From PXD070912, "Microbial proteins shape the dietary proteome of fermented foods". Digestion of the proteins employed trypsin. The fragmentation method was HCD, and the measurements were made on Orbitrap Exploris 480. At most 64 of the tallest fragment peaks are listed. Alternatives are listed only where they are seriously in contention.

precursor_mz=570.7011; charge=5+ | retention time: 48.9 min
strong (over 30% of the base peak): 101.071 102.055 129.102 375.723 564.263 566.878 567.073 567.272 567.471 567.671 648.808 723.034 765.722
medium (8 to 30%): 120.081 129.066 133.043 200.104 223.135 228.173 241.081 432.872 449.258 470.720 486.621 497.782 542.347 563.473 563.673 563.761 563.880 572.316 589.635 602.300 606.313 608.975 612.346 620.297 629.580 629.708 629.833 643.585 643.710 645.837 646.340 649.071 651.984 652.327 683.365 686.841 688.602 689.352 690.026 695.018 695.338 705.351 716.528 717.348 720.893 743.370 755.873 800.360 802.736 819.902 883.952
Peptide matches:
  VKGAAQGATEAVKQTLGLGEHDQDNRR, very strong, 99%
Mods: none | Formula: C117H197N41O42 | Share of listed intensity explained: 32% | Observed mass: 2848.469 Da | Stretches of unproven order: V1-K2, G3-Q6, A11-V12, G19-E20, H21-D24, N25-R27
Matched peaks: y11++ 648.808, y21+++ 765.722, y19+++ 723.034, immonium Q 101.071, immonium E 102.055, y9++ 563.761, y18+++ 689.352, y17+++ 646.340, y3++ 223.135, y12++ 705.351, y14++ 819.902, y13++ 755.873, b15++ 720.893, b7 612.346, y10++ 620.297, b2 228.173, y15++ 883.952, y15+++ 589.635, internal GAA 200.104, y11+++ 432.872, y7++ 470.720